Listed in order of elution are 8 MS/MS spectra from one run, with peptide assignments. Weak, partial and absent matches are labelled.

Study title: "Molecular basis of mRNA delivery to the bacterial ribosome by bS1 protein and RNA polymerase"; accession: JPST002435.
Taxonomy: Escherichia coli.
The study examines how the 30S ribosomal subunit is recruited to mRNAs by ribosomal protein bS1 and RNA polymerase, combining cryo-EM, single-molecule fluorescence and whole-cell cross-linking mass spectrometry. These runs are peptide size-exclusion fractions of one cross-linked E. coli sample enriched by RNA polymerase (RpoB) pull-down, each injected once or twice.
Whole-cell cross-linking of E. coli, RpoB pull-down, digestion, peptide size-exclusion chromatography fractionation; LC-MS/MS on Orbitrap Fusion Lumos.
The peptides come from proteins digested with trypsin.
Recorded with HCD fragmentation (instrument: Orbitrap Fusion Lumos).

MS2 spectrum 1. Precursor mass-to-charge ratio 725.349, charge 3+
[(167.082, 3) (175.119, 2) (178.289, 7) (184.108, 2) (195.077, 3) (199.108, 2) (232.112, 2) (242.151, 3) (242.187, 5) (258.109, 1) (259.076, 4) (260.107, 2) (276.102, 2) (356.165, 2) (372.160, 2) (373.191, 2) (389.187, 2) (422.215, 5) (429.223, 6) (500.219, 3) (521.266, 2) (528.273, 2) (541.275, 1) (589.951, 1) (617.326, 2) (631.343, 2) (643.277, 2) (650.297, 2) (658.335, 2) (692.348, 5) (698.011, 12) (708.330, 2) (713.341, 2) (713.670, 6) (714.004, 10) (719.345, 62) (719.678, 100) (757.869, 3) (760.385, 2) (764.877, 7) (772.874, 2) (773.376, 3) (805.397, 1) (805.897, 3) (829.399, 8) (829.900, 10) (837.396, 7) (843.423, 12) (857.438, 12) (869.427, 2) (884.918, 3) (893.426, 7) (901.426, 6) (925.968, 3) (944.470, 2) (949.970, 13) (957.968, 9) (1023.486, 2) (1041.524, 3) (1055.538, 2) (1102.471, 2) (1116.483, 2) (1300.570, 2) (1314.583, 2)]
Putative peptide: QM(ox)LQEMGRE(me)PTPEELAER (90%)
Modifications: oxidation on M2 and methylation on E9
Fragment matches: 175.12 -> y1; 617.33 -> y5; 843.42 -> y7; 422.22 -> y7++; 944.47 -> y8; 1041.52 -> y9; 521.27 -> y9++; 764.88 -> y13++; 829.40 -> y14++; 893.43 -> y15++; 949.97 -> y16++; 1023.49 -> y17++; 276.10 -> b2; 389.19 -> b3; 884.92 -> y15-NH3++; 259.08 -> b2-NH3; 372.16 -> b3-NH3; 500.22 -> b4-NH3; 1116.48 -> b9-NH3; 1314.58 -> b11-NH3; 719.35 -> p-H2O+++; 719.68 -> p-NH3+++; 199.11 -> internal-PT; 242.15 -> internal-LQ; 258.11 -> internal-QE; 829.90 -> y14++ 13C

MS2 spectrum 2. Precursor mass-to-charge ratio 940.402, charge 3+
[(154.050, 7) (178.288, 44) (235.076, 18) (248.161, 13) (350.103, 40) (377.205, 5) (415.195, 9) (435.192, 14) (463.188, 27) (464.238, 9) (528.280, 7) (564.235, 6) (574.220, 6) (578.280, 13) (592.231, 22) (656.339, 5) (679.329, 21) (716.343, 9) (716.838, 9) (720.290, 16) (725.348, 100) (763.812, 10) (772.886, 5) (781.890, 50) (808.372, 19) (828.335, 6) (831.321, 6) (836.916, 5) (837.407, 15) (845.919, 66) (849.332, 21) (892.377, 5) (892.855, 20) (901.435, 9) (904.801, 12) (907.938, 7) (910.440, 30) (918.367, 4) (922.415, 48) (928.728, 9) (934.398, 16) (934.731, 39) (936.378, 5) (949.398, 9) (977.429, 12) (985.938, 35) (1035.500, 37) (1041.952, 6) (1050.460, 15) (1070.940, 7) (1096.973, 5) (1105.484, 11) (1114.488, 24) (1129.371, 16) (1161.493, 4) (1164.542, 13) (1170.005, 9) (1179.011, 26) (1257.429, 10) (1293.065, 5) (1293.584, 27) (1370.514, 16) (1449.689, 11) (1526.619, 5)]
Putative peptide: SM(ox)DLEQEC(triox)EQLREELNETNSETK (90%)
Modifications: oxidation on M2 and trioxidation on C8
Fragment matches: 248.16 -> y2; 377.21 -> y3; 464.24 -> y4; 578.28 -> y5; 679.33 -> y6; 808.37 -> y7; 922.42 -> y8; 1035.50 -> y9; 1164.54 -> y10; 1293.58 -> y11; 1449.69 -> y12; 725.35 -> y12++; 781.89 -> y13++; 845.92 -> y14++; 910.44 -> y15++; 985.94 -> y16++; 1050.46 -> y17++; 1114.49 -> y18++; 1179.01 -> y19++; 1293.07 -> y21++; 235.08 -> b2; 350.10 -> b3; 463.19 -> b4; 592.23 -> b5; 720.29 -> b6; 849.33 -> b7; 1129.37 -> b9; 1257.43 -> b10; 1370.51 -> b11; 1526.62 -> b12; 763.81 -> b12++; 828.34 -> b13++; 892.86 -> b14++; 949.40 -> b15++; 1070.94 -> b17++; 716.34 -> y12-H2O++; 716.84 -> y12-NH3++; 772.89 -> y13-H2O++; 836.92 -> y14-H2O++; 837.41 -> y14-NH3++; 901.44 -> y15-H2O++; 977.43 -> y16-NH3++; 1041.95 -> y17-NH3++; 1105.48 -> y18-H2O++; 1170.01 -> y19-H2O++; 574.22 -> b5-H2O; 831.32 -> b7-H2O; 435.19 -> a4; 564.24 -> a5; 934.40 -> p-H2O+++; 934.73 -> p-NH3+++; 415.20 -> internal-REE; 528.28 -> internal-LREE

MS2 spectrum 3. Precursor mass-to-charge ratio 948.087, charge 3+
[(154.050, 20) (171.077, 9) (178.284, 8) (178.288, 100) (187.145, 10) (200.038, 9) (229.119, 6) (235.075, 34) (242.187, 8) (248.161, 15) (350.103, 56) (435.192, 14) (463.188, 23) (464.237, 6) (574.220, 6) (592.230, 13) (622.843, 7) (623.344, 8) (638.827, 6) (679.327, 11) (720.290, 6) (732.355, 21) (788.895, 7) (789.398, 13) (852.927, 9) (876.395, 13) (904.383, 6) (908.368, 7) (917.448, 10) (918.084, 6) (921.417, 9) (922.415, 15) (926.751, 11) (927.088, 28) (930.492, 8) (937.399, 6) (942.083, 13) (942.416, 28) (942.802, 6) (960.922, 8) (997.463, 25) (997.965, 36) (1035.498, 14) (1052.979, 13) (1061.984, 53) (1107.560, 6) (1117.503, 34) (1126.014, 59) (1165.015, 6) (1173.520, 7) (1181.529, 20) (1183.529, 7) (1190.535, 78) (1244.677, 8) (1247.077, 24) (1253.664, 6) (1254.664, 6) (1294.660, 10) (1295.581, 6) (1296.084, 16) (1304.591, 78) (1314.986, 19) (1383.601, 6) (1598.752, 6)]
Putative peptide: SM(ox)DLEQEC(cam)EQLRE(me)ELNETNSETK (35%); alternatively SM(ox)DLEQEC(cam)EQLREE(me)LNETNSETK (35%); alternatively SM(ox)DLEQEC(cam)EQLR(me)EELNETNSETK (20%)
Fragment matches (best match): 248.16 -> y2; 464.24 -> y4; 679.33 -> y6; 922.42 -> y8; 1035.50 -> y9; 732.36 -> y12++; 788.90 -> y13++; 852.93 -> y14++; 917.45 -> y15++; 997.46 -> y16++; 1061.98 -> y17++; 1126.01 -> y18++; 1190.54 -> y19++; 1247.08 -> y20++; 1304.59 -> y21++; 235.08 -> b2; 350.10 -> b3; 463.19 -> b4; 592.23 -> b5; 720.29 -> b6; 904.38 -> b14++; 960.92 -> b15++; 1052.98 -> y17-H2O++; 1117.50 -> y18-NH3++; 1181.53 -> y19-H2O++; 1295.58 -> y21-H2O++; 1296.08 -> y21-NH3++; 171.08 -> b2-CH4SO; 574.22 -> b5-H2O; 435.19 -> a4; 926.75 -> p-CH4SO+++; 942.08 -> p-H2O+++; 942.42 -> p-NH3+++; 229.12 -> internal-DL; 927.09 -> p-CH4SO+++ 13C; 997.97 -> y16++ 13C

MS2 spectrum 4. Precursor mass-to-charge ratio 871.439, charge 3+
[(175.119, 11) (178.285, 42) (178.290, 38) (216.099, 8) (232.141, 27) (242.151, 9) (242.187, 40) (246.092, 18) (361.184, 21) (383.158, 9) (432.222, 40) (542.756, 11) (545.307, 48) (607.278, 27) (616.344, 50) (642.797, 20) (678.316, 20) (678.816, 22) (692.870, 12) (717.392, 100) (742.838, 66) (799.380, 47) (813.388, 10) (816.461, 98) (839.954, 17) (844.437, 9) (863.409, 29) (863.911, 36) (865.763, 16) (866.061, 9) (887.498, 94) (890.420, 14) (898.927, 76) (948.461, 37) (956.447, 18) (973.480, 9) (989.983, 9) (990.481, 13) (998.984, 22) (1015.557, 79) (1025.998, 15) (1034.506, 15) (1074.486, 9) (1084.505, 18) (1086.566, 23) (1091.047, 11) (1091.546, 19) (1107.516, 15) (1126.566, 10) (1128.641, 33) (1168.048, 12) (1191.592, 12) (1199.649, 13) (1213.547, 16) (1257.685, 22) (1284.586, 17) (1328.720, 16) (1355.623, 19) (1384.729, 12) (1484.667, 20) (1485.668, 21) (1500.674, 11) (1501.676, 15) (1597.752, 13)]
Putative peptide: E(me)RQEQQE(me)QEAAELQAVTAIAEGR (30%); alternatively ERQE(me)QQE(me)QEAAELQAVTAIAEGR (30%); alternatively ER(me)QEQQE(me)QEAAELQAVTAIAEGR (15%); alternatively anything else (25%)
Fragment matches (best match): 175.12 -> y1; 232.14 -> y2; 361.18 -> y3; 432.22 -> y4; 545.31 -> y5; 616.34 -> y6; 717.39 -> y7; 816.46 -> y8; 887.50 -> y9; 1015.56 -> y10; 1128.64 -> y11; 1257.69 -> y12; 1328.72 -> y13; 813.39 -> b6; 956.45 -> b7; 1084.51 -> b8; 542.76 -> b8++; 1213.55 -> b9; 607.28 -> b9++; 1284.59 -> b10; 642.80 -> b10++; 1355.62 -> b11; 678.32 -> b11++; 1484.67 -> b12; 742.84 -> b12++; 1597.75 -> b13; 799.38 -> b13++; 863.41 -> b14++; 898.93 -> b15++; 948.46 -> b16++; 998.98 -> b17++; 1034.51 -> b18++; 1091.05 -> b19++; 1126.57 -> b20++; 890.42 -> b15-NH3++; 989.98 -> b17-H2O++; 990.48 -> b17-NH3++; 1026.00 -> b18-NH3++; 865.76 -> p-NH3+++; 242.15 -> internal-LQ; 678.82 -> b11++ 13C; 863.91 -> b14++ 13C; 1091.55 -> b19++ 13C; 1485.67 -> b12 13C

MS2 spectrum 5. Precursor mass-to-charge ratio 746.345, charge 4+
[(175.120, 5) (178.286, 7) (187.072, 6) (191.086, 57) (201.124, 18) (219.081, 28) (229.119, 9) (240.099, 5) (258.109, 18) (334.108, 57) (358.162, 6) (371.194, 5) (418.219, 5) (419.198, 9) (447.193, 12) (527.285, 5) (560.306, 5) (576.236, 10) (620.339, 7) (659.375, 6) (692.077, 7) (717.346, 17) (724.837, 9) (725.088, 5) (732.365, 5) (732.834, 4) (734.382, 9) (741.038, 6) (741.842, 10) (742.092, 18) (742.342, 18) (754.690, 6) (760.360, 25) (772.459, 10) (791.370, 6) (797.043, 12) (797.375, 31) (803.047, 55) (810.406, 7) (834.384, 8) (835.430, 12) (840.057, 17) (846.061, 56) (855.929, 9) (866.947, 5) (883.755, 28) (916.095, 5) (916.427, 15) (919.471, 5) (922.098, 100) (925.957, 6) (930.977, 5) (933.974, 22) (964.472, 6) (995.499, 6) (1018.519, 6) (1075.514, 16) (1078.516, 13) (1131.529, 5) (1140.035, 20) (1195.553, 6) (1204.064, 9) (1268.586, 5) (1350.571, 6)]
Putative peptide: SMDLEQEC(cam)EQLRE(me)ELNETNSETKR (35%); alternatively SMDLEQEC(cam)EQLREE(me)LNETNSETKR (35%); alternatively SMDLEQEC(cam)EQLR(me)EELNETNSETKR (15%)
Fragment matches (best match): 175.12 -> y1; 620.34 -> y5; 734.38 -> y6; 835.43 -> y7; 418.22 -> y7++; 964.47 -> y8; 1078.52 -> y9; 810.41 -> y13++; 866.95 -> y14++; 930.98 -> y15++; 995.50 -> y16++; 1075.51 -> y17++; 717.35 -> y17+++; 1140.04 -> y18++; 760.36 -> y18+++; 1204.06 -> y19++; 803.05 -> y19+++; 1268.59 -> y20++; 846.06 -> y20+++; 883.76 -> y21+++; 922.10 -> y22+++; 219.08 -> b2; 334.11 -> b3; 447.19 -> b4; 576.24 -> b5; 1131.53 -> y18-NH3++; 1195.55 -> y19-NH3++; 191.09 -> a2; 419.20 -> a4; 741.84 -> p-H2O++++; 742.09 -> p-NH3++++; 201.12 -> internal-DL-CO; 229.12 -> internal-DL; 240.10 -> internal-EQ-H2O; 258.11 -> internal-EQ; 358.16 -> internal-DLE; 371.19 -> internal-LEQ; 742.34 -> p-NH3++++ 13C

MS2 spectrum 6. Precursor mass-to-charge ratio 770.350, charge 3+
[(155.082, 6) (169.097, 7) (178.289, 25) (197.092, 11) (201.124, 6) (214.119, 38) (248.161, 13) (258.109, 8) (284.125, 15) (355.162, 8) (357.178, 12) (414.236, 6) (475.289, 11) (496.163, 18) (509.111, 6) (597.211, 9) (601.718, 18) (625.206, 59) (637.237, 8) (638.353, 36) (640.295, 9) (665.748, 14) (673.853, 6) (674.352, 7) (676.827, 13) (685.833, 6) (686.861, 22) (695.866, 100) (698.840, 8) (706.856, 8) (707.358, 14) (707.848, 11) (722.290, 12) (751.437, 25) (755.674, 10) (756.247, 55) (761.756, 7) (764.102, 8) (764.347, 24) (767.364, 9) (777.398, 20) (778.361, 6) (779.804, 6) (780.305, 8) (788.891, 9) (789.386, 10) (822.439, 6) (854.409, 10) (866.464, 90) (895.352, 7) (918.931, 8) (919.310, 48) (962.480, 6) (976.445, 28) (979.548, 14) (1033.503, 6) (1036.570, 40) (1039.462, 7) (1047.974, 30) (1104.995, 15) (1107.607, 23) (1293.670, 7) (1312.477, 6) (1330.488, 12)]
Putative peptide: VNEDEM(ox)YPGEAGIDIYNLTK with a sodium ion in place of a proton (+21.982 Da); the site is not settled (90%)
Fragment matches: 248.16 -> y2; 475.29 -> y4; 638.35 -> y5; 751.44 -> y6; 866.46 -> y7; 979.55 -> y8; 1036.57 -> y9; 1107.61 -> y10; 1293.67 -> y12; 695.87 -> y13++; 777.40 -> y14++; 214.12 -> b2; 756.25 -> b6; 919.31 -> b7; 1330.49 -> b12; 686.86 -> y13-H2O++; 1039.46 -> y18-H2O++; 197.09 -> b2-NH3; 1312.48 -> b12-H2O; 764.35 -> p-H2O+++; 155.08 -> internal-PG; 258.11 -> internal-GEA; 284.13 -> internal-PGE; 355.16 -> internal-PGEA; 357.18 -> internal-AGID

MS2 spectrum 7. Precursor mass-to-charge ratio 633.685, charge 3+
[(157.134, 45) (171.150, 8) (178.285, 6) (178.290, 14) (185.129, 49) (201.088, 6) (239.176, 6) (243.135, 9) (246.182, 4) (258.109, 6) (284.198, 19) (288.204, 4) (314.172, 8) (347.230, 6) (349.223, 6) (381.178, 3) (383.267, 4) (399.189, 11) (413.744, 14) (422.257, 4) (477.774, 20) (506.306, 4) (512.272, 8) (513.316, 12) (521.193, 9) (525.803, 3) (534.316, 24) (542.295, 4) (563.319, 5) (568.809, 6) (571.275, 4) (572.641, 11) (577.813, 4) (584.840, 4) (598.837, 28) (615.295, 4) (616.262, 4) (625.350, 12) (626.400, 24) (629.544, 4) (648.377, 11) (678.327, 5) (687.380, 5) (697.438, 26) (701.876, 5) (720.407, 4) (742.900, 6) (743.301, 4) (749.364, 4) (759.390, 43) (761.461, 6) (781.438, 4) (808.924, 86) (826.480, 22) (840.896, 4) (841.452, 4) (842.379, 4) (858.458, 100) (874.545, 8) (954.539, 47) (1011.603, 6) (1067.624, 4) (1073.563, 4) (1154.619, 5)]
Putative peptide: none found

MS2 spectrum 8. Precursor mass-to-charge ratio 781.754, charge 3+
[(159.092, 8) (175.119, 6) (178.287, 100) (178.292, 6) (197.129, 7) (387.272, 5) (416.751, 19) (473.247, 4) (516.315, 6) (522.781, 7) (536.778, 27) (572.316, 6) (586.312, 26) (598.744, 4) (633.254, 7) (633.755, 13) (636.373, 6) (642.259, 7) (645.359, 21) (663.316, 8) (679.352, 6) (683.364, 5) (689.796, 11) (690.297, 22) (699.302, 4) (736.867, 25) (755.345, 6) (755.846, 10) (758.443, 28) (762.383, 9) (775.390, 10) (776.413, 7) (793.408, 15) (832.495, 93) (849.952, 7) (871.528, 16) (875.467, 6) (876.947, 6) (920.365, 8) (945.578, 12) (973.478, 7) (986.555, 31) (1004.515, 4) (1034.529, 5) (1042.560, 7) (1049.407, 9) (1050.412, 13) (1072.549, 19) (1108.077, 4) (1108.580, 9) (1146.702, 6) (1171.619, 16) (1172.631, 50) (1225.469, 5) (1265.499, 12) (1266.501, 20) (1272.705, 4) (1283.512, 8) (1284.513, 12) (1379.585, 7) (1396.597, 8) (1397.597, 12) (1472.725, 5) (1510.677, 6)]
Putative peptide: no confident match